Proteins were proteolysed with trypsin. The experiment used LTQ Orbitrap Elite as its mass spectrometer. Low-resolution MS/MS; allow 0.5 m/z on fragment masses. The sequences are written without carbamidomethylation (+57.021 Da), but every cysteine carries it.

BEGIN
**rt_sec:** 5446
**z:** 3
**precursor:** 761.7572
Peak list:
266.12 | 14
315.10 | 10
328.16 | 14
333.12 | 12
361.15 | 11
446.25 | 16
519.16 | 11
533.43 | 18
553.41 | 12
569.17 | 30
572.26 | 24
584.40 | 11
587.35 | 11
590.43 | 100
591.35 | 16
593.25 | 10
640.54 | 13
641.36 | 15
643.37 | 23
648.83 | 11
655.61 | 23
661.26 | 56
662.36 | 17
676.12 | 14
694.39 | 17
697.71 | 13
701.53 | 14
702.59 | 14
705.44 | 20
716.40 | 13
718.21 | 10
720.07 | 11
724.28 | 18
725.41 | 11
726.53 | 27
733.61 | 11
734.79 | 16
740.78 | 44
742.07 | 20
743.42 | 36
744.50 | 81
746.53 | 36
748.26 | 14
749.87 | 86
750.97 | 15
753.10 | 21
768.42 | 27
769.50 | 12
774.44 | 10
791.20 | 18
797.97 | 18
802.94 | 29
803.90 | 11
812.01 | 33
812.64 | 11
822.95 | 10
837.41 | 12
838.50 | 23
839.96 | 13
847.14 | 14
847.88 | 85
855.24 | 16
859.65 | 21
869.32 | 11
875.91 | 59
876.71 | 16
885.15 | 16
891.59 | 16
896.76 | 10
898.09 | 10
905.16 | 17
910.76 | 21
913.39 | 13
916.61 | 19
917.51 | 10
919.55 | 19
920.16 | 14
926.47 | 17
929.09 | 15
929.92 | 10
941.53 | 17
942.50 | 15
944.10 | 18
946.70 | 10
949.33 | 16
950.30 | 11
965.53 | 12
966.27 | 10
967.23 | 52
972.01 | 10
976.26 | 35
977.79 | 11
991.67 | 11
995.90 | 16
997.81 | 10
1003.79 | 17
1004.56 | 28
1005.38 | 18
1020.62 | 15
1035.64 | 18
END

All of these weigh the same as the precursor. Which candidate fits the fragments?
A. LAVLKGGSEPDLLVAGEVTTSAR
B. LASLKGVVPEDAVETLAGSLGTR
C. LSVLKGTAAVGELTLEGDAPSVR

B, sequence LASLKGVVPEDAVETLAGSLGTR. The counts of b and y ions that match are 9 for A, 16 for B and 6 for C.

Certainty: 0.99
Fragment ions: y3 at 333.12, y4 at 446.25, y5 at 533.43, y6 at 590.43, y6 M+1 at 591.35, b13^2 at 640.54, y7 at 661.26, y7 M+1 at 662.36, b15-18^2 at 746.53, b8 at 768.42, b8 M+1 at 769.50, y8 at 774.44, b16^2 at 812.01, b17^2 at 847.88, b18^2 at 875.91, b19^2 at 919.55, b20-18^2 at 967.23, b20^2 at 976.26, y10 at 1004.56, y10 M+1 at 1005.38